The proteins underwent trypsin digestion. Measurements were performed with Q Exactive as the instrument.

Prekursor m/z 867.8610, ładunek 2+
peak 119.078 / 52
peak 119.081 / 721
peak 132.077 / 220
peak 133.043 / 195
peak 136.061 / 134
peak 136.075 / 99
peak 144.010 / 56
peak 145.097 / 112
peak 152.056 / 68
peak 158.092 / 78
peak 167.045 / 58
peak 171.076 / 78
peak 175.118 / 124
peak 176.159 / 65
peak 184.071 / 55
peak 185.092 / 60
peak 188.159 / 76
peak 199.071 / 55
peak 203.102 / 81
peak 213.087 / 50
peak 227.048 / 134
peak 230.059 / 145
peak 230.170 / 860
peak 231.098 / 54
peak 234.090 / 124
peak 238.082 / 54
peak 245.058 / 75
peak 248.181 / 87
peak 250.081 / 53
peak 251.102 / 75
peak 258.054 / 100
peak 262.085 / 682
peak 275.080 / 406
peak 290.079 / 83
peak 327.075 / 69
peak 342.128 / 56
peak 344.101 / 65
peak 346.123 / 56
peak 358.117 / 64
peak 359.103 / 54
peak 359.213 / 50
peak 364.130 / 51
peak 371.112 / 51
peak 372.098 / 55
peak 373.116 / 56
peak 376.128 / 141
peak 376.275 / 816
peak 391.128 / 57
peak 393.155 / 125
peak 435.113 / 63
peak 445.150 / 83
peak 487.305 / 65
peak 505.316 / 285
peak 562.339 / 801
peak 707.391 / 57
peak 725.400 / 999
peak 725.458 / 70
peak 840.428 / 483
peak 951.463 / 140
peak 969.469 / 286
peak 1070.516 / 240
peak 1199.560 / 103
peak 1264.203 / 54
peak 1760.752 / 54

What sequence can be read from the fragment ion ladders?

Converting the precursor at m/z 867.8610 (2+) to neutral mass gives 1733.707 Da.

Here is the y series, read from the C-terminus and starting from water plus a proton (19.018):
y1 376.275: +357.257 = K(+229.16)
y2 505.316: +129.041 = E
y3 562.339: +57.023 = G
y4 725.400: +163.061 = Y
y5 840.428: +115.028 = D
y6 969.469: +129.041 = E
y7 1070.516: +101.047 = T
y8 1199.560: +129.044 = E
Gap from the last y ion to MH+: 535.15 = a gap of unknown composition

Reading the b ions from the N-terminus, with a proton (1.007) as the start:
b2 262.085: +261.078 = a gap that fits C(+57.02) + T, or M(+15.99) + N (order open)
b3 376.128: +114.043 = N

Given the precursor mass, the b ion at 376.128 and the y ion at 1199.560 break bonds that are 160.03 apart: C(+57.02)

From these steps alone: {261.078}NC(+57.02)ETEDYGEK(+229.16).

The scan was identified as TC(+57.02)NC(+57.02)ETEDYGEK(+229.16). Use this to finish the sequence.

TC(+57.02) weighs 261.078, for the gap of 261.078.
Whole peptide: calculated 1733.708 Da, measured 1733.707.

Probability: 99%
Matched peaks:
C(cam) immonium 133.043
Y immonium 136.075
int(ET-CO) 203.102
int(ET-H2O) 213.087
cleaved tag 230.170
int(ET) 231.098
a(2) 234.090
b(2) 262.085
int(C(+57.02)N) 275.080
int(C(+57.02)E) 290.079
int(TED) 346.123
b(3)-H2O 358.117
b(3)-NH3 359.103
int(C(+57.02)ET-H2O) 373.116
b(3) 376.128
y(1) 376.275
int(C(+57.02)ET) 391.128
int(C(+57.02)NC(+57.02)) 435.113
y(2)-H2O 487.305
y(2) 505.316
y(3) 562.339
y(4)-H2O 707.391
y(4) 725.400
y(5) 840.428
y(6)-H2O 951.463
y(6) 969.469
y(7) 1070.516
y(8) 1199.560